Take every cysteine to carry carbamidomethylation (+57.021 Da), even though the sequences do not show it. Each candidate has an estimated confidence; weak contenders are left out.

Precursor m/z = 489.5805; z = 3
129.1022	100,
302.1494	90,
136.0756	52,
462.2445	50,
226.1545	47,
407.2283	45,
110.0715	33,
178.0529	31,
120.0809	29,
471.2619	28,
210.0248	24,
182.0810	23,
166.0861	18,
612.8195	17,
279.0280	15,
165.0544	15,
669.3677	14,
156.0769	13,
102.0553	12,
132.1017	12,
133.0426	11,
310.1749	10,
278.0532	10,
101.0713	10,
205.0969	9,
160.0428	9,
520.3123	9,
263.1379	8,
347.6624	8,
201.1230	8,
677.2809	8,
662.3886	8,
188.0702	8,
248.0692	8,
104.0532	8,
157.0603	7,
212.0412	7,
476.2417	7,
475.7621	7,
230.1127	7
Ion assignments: 182.0810 y1+ +Y; 310.1749 y2+ +K; 407.2283 y3+ +P; 520.3123 y4+ +L; 662.3886 y6+ +AA; 248.0692 b2+ +CS; 133.0426 a1+; 101.0713 imm Q; 136.0756 imm Y
First choice: CSVKDSQAALPKY (prob. 0.99)
PTMs: only the fixed ones; Theoretical neutral mass: 1465.7235 Da; Backbone bonds with an ion: 6 of 12; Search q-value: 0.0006; Protein match: Drebrin (DBN1, Q16643); Residues: 68-80; Species: Homo sapiens; Neutral mass: 1465.720 Da; Order not fixed by the main ion series: C1-S2, V3-Q7

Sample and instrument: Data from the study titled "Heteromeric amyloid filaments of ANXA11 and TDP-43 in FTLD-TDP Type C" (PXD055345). The sample originates from Homo sapiens. Sample details: material: prefrontal cortex, sarkosyl-insoluble filament extract; clinical group: FTLD-TDP type C; extract: sarkosyl-insoluble, chymotrypsin digest; fraction: 2. The protease here was chymotrypsin. Instrument: Q Exactive Plus; fragmentation: HCD.